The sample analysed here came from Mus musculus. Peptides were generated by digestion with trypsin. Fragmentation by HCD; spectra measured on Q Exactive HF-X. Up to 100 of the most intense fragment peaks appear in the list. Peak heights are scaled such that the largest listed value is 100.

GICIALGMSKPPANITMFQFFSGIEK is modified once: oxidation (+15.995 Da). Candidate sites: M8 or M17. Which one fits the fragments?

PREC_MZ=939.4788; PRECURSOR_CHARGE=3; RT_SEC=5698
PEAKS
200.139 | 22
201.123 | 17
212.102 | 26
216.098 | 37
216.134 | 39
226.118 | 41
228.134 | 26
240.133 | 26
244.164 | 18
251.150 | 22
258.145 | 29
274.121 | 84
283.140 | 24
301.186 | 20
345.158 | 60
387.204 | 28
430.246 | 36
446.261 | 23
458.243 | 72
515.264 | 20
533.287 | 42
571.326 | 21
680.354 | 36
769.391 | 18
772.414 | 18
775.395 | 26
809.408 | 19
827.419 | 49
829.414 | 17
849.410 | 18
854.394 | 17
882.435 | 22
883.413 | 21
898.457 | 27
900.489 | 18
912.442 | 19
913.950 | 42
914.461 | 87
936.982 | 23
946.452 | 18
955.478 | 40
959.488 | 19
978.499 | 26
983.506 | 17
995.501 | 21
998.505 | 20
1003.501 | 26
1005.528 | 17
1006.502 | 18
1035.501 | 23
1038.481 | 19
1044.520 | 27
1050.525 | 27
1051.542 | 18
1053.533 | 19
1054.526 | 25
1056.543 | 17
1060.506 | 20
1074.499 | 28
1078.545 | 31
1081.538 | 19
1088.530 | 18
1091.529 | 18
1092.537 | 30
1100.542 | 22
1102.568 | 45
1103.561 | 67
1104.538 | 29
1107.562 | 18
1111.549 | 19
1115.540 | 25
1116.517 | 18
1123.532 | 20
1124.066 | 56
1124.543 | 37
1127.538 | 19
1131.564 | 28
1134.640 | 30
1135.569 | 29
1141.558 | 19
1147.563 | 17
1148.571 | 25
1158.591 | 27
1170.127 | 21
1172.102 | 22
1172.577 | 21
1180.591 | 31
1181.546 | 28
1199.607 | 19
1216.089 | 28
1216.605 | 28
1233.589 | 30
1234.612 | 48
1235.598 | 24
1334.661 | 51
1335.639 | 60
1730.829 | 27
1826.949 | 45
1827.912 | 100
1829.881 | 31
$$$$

M8 accounts for y16++ at 913.950, y11+ at 1334.661 and y16+ at 1826.949, which M17 cannot do. Assigned site M8: GICIALGM[Oxidation]SKPPANITMFQFFSGIEK.

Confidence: 99%
Annotated peaks:
* 258.145 = y2-H2O+
* 274.121 = b3+
* 283.140 = int(PAN)
* 387.204 = b4+
* 430.246 = a5+
* 446.261 = y4+
* 458.243 = b5+
* 533.287 = y5+
* 571.326 = b6+
* 680.354 = y6+
* 775.395 = b8+
* 809.408 = y7-H2O+
* 827.419 = y7+
* 849.410 = b17-NH3++
* 913.950 = y16++
* 955.478 = y8+
* 995.501 = b19++
* 1060.506 = b20-NH3++
* 1102.568 = y9+
* 1123.532 = y20++
* 1233.589 = y10+
* 1334.661 = y11+
* 1335.639 = b25++
* 1826.949 = y16+